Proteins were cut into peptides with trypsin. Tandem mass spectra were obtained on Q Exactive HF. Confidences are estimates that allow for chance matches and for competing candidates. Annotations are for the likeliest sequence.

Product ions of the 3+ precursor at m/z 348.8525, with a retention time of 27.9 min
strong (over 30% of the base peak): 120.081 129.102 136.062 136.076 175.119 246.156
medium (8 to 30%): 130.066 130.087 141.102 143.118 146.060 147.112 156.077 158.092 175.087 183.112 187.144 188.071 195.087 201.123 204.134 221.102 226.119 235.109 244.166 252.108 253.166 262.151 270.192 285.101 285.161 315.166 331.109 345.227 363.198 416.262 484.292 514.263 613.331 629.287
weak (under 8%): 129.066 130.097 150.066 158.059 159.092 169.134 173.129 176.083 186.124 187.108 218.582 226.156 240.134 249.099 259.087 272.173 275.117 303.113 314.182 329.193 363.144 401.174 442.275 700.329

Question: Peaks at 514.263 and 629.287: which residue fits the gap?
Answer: The separation is 115.024, consistent with aspartate (D) at residue mass 115.027.

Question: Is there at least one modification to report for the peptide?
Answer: No reportable modification.

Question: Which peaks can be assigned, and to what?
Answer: 175.119 [y1 +R]; 246.156 [y2 +A]; 345.227 [y3 +V]; 416.262 [y4 +A]; 514.263 [b4]; 629.287 [b5 +D]; 700.329 [b6 +A]; 158.092 [y1-NH3]; 201.123 [a2]

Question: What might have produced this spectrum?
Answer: DLREDAVAR (confidence 99%)